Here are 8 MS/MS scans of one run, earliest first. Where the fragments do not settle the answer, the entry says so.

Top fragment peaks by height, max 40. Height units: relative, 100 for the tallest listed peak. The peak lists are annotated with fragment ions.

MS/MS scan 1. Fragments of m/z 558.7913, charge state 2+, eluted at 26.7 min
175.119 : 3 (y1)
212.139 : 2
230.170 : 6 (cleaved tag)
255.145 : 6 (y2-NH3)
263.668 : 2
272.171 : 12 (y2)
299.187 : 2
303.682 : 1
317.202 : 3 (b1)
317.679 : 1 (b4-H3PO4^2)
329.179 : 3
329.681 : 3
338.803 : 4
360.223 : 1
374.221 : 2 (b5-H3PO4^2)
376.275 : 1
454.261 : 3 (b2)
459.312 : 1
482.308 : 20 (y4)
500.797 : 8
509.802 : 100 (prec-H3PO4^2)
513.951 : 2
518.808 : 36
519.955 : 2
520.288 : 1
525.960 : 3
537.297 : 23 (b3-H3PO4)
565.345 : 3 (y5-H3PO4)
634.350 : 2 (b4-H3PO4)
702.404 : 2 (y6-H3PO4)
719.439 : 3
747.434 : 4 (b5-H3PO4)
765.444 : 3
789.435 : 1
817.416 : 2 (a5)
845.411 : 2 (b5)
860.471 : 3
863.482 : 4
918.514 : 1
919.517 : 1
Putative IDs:
1. (tmt)-SHT(ph)PIPR (95%)
Species: Mus musculus; Order not shown by the fragments: P4-I5

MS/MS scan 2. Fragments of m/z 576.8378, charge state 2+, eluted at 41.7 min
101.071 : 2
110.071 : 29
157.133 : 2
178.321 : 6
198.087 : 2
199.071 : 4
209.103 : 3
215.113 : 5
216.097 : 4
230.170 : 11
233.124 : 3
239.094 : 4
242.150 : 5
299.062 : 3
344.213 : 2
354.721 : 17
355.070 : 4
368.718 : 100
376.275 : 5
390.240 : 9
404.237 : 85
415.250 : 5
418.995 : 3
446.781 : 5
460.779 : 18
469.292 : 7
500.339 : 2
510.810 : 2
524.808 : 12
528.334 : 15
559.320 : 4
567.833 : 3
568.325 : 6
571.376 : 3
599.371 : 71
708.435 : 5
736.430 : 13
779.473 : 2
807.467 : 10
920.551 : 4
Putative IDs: no peptide assigned

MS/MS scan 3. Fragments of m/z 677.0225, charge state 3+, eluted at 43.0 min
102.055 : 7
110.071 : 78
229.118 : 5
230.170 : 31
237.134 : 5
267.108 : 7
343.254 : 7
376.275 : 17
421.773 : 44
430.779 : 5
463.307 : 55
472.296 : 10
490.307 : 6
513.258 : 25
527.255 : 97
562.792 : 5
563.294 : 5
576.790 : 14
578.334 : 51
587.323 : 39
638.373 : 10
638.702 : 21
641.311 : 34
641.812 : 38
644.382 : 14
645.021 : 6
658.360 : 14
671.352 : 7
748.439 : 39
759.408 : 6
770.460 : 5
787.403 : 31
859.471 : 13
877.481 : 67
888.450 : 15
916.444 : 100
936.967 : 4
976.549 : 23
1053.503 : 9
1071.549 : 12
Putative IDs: none found

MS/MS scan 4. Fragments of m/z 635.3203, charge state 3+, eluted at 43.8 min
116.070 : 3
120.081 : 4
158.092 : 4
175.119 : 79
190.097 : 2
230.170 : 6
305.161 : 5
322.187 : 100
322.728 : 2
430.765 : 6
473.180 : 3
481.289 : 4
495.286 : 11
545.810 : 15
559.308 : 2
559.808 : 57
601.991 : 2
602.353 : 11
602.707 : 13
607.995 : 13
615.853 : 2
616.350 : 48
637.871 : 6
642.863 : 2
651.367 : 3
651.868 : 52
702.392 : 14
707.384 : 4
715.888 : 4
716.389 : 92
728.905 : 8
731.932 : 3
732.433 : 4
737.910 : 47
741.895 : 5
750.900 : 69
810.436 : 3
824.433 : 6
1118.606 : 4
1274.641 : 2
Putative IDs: no confident match

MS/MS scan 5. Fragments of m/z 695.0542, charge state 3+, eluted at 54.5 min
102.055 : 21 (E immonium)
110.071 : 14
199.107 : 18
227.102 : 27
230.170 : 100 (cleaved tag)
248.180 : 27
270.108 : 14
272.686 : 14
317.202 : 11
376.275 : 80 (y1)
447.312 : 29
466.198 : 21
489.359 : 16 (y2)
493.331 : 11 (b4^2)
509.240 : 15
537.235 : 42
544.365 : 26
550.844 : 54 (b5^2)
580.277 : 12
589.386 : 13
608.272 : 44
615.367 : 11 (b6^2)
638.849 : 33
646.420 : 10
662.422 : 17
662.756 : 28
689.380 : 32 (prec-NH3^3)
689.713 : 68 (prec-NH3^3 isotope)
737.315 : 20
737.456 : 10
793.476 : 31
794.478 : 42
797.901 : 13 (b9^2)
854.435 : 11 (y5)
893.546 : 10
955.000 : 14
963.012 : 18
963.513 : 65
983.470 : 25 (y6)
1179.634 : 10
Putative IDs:
1. (tmt)-RK(tmt)LEDEC(mmts)SELK(tmt) (85%)
2. something unlisted (15%)
Order not shown by the fragments: R1-E4, C7-E9

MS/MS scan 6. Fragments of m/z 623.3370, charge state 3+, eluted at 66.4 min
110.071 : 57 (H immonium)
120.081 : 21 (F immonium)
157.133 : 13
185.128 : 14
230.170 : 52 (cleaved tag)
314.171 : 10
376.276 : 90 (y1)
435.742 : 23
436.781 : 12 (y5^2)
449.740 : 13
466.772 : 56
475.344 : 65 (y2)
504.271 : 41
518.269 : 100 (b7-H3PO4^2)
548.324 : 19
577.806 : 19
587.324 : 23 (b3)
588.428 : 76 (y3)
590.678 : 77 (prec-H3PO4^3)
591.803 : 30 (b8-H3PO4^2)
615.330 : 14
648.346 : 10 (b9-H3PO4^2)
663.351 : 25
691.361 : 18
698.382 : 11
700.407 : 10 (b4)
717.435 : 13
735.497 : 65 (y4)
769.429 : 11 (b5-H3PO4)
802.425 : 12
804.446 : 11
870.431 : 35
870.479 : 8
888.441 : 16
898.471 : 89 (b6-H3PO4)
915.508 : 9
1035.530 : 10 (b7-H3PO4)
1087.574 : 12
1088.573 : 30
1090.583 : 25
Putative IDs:
1. (tmt)-DIELS(ph)EHFLVK(tmt) (99%)
Species: Mus musculus; Order not shown by the fragments: D1-E3, S5-E6

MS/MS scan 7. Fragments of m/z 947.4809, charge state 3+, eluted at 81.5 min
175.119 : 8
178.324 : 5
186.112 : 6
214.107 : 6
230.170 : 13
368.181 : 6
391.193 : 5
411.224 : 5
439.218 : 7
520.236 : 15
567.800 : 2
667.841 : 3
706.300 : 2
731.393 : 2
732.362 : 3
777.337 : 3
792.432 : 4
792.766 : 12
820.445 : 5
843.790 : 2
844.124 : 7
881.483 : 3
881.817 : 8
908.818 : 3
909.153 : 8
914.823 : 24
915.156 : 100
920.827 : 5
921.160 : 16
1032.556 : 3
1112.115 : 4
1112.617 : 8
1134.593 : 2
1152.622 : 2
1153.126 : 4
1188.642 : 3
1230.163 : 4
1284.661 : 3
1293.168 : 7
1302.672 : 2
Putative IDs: unidentified

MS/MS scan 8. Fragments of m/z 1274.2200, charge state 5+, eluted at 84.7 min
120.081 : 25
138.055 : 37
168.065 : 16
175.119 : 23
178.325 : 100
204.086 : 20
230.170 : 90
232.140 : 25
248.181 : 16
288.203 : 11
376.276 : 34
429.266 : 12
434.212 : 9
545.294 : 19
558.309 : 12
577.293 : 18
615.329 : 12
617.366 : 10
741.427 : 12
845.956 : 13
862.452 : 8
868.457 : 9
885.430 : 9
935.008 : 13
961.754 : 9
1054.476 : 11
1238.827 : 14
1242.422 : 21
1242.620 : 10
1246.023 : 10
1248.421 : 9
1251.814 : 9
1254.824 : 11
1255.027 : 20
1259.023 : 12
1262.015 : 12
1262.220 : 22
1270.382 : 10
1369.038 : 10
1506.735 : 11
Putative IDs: not identified

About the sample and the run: The sample comes from Mus musculus. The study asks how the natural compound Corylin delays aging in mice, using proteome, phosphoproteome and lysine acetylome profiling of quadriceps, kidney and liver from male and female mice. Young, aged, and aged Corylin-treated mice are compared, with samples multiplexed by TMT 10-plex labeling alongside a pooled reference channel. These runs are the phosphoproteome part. The sample: strain: C57BL/6J; material: quadriceps muscle; extract: TiO2 phosphopeptide enrichment (acetyl-lysine flow-through); sex: female; mixed groups: young, aged, aged + Corylin, pooled reference. Digestion protease: trypsin. The peptides were measured on Orbitrap Fusion Lumos.